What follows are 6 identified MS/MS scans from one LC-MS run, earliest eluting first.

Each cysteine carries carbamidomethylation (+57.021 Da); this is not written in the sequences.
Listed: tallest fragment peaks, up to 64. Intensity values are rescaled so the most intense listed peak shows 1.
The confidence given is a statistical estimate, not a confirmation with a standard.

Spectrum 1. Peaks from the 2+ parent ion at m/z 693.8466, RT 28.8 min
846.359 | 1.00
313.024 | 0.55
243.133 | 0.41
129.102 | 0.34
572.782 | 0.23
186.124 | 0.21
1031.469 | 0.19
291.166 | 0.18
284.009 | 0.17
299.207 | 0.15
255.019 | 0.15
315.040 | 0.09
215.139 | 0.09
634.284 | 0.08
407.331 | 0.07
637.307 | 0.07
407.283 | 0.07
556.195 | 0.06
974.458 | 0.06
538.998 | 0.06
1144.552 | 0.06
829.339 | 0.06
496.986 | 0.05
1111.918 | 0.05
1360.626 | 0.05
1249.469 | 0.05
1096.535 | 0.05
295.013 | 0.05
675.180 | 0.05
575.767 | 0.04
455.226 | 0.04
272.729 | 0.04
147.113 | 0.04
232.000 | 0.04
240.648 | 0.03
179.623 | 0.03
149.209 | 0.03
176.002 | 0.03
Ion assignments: 147.11 = y1 +K | 291.17 = y3 +GS | 634.28 = y6 +NND | 846.36 = y8 +PD | 974.46 = y9 +K | 1031.47 = y10 +G | 1144.55 = y11 +L | 572.78 = y11²⁺ | 637.31 = y12²⁺ +E | 243.13 = b2 +LE | 1096.54 = b10 | 129.10 = y1-H2O | 829.34 = y8-NH3 | 215.14 = a2 | 186.12 = internal GK | 299.21 = internal LGK | 455.23 = internal KPDN | 556.20 = internal PDNND
Peptide matches: {"LELGKPDNNDGSK": "99%"}
Modifications: none
Mass error: -0.0 ppm
Bond coverage: 8 of 12
Protein: E3 ubiquitin-protein ligase UBR5 (UBR5, O95071)
Organism: Homo sapiens

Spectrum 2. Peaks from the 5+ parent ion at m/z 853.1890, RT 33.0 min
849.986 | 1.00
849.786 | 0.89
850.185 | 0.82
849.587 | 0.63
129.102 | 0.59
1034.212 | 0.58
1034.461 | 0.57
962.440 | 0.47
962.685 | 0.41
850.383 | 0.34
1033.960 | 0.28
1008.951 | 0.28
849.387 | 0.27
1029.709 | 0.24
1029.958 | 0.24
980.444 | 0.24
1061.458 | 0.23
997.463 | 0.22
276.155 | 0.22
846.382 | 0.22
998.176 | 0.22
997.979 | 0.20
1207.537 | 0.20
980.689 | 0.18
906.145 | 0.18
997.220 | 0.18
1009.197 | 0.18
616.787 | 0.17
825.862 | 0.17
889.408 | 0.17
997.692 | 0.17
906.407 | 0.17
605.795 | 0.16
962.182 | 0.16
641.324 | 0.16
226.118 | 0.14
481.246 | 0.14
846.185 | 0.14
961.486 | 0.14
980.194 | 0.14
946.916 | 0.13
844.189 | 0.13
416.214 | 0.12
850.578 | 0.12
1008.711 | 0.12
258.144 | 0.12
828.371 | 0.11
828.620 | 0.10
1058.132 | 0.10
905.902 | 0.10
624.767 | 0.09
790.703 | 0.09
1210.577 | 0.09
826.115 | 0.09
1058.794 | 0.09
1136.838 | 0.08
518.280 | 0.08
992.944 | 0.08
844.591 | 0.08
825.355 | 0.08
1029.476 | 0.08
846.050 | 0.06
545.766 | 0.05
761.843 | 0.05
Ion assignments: 276.16 = y2 +EK | 518.28 = y4 +LE | 961.49 = y8 | 481.25 = y8²⁺ | 545.77 = y9²⁺ +E | 825.36 = y14²⁺ | 889.41 = y15²⁺ +K | 946.92 = y16²⁺ +D | 846.05 = y21³⁺ | 1136.84 = y28³⁺ | 1207.54 = y30³⁺ +PD | 416.21 = b4 | 641.32 = b6 +PQ | 129.10 = y1-H2O | 258.14 = y2-H2O | 849.39 = precursor-H2O⁵⁺ | 849.59 = precursor-NH3⁵⁺ | 825.86 = y14²⁺ M+1 | 846.38 = y21³⁺ M+1 | 849.79 = precursor-NH3⁵⁺ M+1 | 849.99 = precursor-NH3⁵⁺ M+2 | 850.19 = precursor-NH3⁵⁺ M+3
Peptide matches: {"KTDAPQPDVKEEEEEKEEEKDKGDEEEEGEEKLEEK as its M+1 isotope": "90%"}
Modifications: none
Bond coverage: 11 of 35
Protein: Calnexin (CANX, P27824)
Organism: Homo sapiens

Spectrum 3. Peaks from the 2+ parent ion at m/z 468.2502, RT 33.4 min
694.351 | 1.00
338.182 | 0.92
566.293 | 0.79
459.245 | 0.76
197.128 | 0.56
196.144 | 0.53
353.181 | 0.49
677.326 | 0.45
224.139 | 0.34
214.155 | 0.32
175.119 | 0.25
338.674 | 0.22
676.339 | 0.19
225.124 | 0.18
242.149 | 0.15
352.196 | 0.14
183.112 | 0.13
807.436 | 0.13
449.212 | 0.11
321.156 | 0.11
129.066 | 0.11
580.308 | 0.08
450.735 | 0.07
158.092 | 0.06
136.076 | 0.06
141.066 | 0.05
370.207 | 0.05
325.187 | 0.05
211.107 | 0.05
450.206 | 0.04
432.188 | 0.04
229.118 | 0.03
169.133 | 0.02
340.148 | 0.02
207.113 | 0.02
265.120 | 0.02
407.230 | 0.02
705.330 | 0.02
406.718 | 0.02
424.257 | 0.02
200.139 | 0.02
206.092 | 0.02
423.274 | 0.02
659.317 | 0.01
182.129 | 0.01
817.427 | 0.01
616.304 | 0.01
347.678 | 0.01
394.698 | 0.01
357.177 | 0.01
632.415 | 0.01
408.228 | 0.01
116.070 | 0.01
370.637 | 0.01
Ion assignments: 175.12 = y1 +R | 338.18 = y2 +Y | 566.29 = y4 +VE | 694.35 = y5 +Q | 347.68 = y5²⁺ | 807.44 = y6 +L | 242.15 = b2 +QL | 370.21 = b3 +Q | 158.09 = y1-NH3 | 321.16 = y2-NH3 | 449.21 = y3-H2O | 676.34 = y5-H2O | 677.33 = y5-NH3 | 338.67 = y5-H2O²⁺ | 224.14 = b2-H2O | 225.12 = b2-NH3 | 352.20 = b3-H2O | 353.18 = b3-NH3 | 580.31 = b5-H2O | 214.16 = a2 | 459.25 = precursor-H2O²⁺ | 211.11 = internal VE-H2O | 229.12 = internal VE | 357.18 = internal QVE | 136.08 = Imm-Y
Peptide matches: {"QLQVEYR": "99%"}
Modifications: none
Mass error: -1.5 ppm
Bond coverage: 5 of 6
Protein: Prolyl 4-hydroxylase subunit alpha-3 (P4HA3, Q7Z4N8)
Organism: Homo sapiens

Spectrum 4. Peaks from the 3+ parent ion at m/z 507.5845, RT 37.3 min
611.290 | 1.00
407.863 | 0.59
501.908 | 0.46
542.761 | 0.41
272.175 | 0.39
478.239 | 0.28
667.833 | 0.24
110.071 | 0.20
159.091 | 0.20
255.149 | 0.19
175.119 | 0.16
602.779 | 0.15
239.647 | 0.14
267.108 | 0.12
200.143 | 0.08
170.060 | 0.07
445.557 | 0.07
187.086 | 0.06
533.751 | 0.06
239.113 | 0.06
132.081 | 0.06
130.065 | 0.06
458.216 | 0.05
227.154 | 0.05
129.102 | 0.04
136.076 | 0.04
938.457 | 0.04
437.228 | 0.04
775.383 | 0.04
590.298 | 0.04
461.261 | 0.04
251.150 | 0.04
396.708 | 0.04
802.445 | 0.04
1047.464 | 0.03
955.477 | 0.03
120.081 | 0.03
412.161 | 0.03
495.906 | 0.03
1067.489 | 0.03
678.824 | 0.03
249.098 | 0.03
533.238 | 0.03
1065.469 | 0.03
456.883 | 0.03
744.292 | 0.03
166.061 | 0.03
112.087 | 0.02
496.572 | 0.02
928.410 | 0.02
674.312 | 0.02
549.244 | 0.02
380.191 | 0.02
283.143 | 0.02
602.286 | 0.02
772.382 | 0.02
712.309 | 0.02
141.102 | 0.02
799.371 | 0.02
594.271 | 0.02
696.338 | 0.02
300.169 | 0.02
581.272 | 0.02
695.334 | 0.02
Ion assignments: 175.12 = y1 +R | 239.65 = y3²⁺ +FR | 396.71 = y6²⁺ +GQE | 955.48 = y7 +Y | 478.24 = y7²⁺ | 542.76 = y8²⁺ +E | 611.29 = y9²⁺ +H | 407.86 = y9³⁺ | 667.83 = y10²⁺ +I | 445.56 = y10³⁺ | 300.17 = b2 +WI | 437.23 = b3 +H | 461.26 = y3-NH3 | 590.30 = y4-NH3 | 775.38 = y6-NH3 | 1067.49 = y8-NH3 | 533.75 = y8-H2O²⁺ | 602.29 = y9-H2O²⁺ | 602.78 = y9-NH3²⁺ | 272.18 = a2 | 501.91 = precursor-NH3³⁺ | 239.11 = internal HE-CO | 249.10 = internal HE-H2O | 251.15 = internal IH | 267.11 = internal HE | 380.19 = internal IHE | 110.07 = Imm-H | 112.09 = Imm-R-NH3 | 120.08 = Imm-F | 136.08 = Imm-Y | 159.09 = Imm-W
Peptide matches: {"WIHEYGQEFRR": "99%"}
Modifications: none
Mass error: -0.2 ppm
Bond coverage: 7 of 10
Protein: Prolyl 4-hydroxylase subunit alpha-3 (P4HA3, Q7Z4N8)
Organism: Homo sapiens

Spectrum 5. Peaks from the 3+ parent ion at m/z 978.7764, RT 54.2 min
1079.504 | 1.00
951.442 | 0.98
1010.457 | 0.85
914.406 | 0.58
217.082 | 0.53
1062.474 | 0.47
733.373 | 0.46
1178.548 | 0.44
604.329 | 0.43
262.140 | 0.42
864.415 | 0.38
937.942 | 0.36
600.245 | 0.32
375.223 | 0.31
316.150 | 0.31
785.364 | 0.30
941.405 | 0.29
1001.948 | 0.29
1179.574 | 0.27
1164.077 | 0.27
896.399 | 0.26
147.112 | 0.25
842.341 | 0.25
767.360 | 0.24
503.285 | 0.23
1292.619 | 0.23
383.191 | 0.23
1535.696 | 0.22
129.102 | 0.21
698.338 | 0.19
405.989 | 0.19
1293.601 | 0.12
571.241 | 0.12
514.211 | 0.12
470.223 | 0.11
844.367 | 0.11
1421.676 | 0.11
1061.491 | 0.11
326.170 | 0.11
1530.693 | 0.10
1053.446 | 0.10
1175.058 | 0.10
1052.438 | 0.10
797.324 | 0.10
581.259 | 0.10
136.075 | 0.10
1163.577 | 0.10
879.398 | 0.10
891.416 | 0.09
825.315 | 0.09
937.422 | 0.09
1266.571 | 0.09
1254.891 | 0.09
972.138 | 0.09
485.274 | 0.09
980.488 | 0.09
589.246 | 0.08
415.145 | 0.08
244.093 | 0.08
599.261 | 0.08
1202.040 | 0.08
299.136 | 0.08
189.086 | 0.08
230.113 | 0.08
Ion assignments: 147.11 = y1 +K | 262.14 = y2 +D | 375.22 = y3 +I | 503.29 = y4 +Q | 604.33 = y5 +T | 733.37 = y6 +E | 864.42 = y7 +M | 951.44 = y8 +S | 1079.50 = y9 +Q | 1292.62 = y11 +NV | 1535.70 = y13 +DQ | 1010.46 = y17²⁺ | 217.08 = b2 +SE | 316.15 = b3 +V | 589.25 = b6 +SEG | 785.36 = b8 +PV | 914.41 = b9 +E | 129.10 = y1-H2O | 485.27 = y4-H2O | 1061.49 = y9-H2O | 1062.47 = y9-NH3 | 1001.95 = y17-NH3²⁺ | 514.21 = b5-H2O | 571.24 = b6-H2O | 767.36 = b8-H2O | 896.40 = b9-H2O | 189.09 = a2 | 230.11 = internal TQ | 244.09 = internal DQ | 299.14 = internal PSN | 326.17 = internal PVE | 383.19 = internal EGPV | 600.25 = internal PSNWD
Peptide matches: {"SEVSEGPVEPSNWDQNVQSMETQIDK as its M+1 isotope": "90%"}
Modifications: none
Bond coverage: 16 of 25
Protein: YLP motif-containing protein 1 (YLPM1, P49750)
Organism: Homo sapiens

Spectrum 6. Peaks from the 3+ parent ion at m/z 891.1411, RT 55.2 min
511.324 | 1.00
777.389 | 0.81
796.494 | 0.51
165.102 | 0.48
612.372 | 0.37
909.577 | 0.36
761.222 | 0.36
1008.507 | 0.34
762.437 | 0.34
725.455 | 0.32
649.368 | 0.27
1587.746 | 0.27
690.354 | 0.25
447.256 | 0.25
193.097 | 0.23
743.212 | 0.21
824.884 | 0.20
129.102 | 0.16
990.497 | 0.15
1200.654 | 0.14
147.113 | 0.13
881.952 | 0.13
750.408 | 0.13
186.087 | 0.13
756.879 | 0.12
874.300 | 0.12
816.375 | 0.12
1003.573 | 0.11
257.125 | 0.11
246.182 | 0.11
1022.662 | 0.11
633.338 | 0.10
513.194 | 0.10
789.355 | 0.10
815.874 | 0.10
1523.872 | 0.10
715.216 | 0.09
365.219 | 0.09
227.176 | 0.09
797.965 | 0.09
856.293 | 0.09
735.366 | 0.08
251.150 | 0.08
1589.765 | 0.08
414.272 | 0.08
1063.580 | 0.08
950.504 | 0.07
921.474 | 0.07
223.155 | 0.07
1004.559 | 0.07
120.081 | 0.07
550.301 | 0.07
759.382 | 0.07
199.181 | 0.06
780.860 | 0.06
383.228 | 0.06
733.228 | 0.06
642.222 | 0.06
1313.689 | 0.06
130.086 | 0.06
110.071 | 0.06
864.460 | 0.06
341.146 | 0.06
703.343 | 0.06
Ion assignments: 147.11 = y1 +K | 246.18 = y2 +V | 414.27 = y4 +PA | 511.32 = y5 +P | 612.37 = y6 +T | 725.46 = y7 +I | 796.49 = y8 +A | 909.58 = y9 +L | 1022.66 = y10 +L | 251.15 = b2 +HI | 550.30 = b5 +ELG | 649.37 = b6 +V | 750.41 = b7 +T | 864.46 = b9 +GG | 921.47 = b10 +G | 1008.51 = b11 +S | 703.34 = b15²⁺ | 789.36 = b17²⁺ +DG | 824.88 = b18²⁺ +A | 129.10 = y1-H2O | 130.09 = y1-NH3 | 990.50 = b11-H2O | 780.86 = b17-NH3²⁺ | 815.87 = b18-H2O²⁺ | 816.38 = b18-NH3²⁺ | 223.16 = a2 | 199.18 = internal LL-CO | 227.18 = internal LL | 341.15 = internal PEN | 365.22 = internal PPAV | 383.23 = internal AITP | 513.19 = internal PENGD | 110.07 = Imm-H
Peptide matches: {"HIELGVTGGGSPENGDGALLAITPPAVK as its M+1 isotope": "90%"}
Modifications: none
Bond coverage: 18 of 27
Protein: Helicase SRCAP (SRCAP, Q6ZRS2)
Organism: Homo sapiens

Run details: Taxonomy: Homo sapiens. The digestion used trypsin. Fragmented using HCD.